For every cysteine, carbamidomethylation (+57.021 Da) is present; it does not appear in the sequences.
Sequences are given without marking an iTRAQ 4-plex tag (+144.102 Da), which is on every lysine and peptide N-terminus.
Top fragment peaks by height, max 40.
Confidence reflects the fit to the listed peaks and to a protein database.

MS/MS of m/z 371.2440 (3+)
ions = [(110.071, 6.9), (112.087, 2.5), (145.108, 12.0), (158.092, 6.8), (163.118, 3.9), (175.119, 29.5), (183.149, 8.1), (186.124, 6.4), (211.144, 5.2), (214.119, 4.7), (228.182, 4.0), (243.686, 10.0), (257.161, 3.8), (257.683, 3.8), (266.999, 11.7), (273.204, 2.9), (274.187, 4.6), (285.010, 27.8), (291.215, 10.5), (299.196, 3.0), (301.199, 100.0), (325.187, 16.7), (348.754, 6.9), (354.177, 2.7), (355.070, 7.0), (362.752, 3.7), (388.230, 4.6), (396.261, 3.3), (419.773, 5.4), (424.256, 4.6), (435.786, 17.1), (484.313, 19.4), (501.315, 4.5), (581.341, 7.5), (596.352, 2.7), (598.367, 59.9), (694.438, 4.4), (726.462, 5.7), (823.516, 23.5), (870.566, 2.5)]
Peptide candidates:
- PKPINVR [99%]
Formula: C45[13C]6H90N14[15N]2O11
Monoisotopic mass: 1110.7117 Da
Error: -1.4 ppm
Matched intensity: 40%
Bonds covered: 6 of 6
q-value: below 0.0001
Measured neutral mass: 1110.710 Da
Residues the ladder does not order: none
Explained peaks: 112.087 Imm-R-NH3; 145.108 tag ion; 158.092 y1-NH3; 175.119 y1; 257.161 y2-NH3; 257.683 b2++; 274.187 y2; 325.187 internal PIN; 362.752 b4++; 388.230 y3; 419.773 b5++; 424.256 internal PINV; 435.786 y6++; 501.315 y4; 581.341 y5-NH3; 598.367 y5; 870.566 y6

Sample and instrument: Source organism: Mus musculus. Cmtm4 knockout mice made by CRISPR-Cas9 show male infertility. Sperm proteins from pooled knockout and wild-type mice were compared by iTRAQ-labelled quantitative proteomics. The sample: material: sperm; itraq mix: Cmtm4 knockout and wild type. Cleavage enzyme: trypsin. Measurements were performed with Q Exactive as the instrument.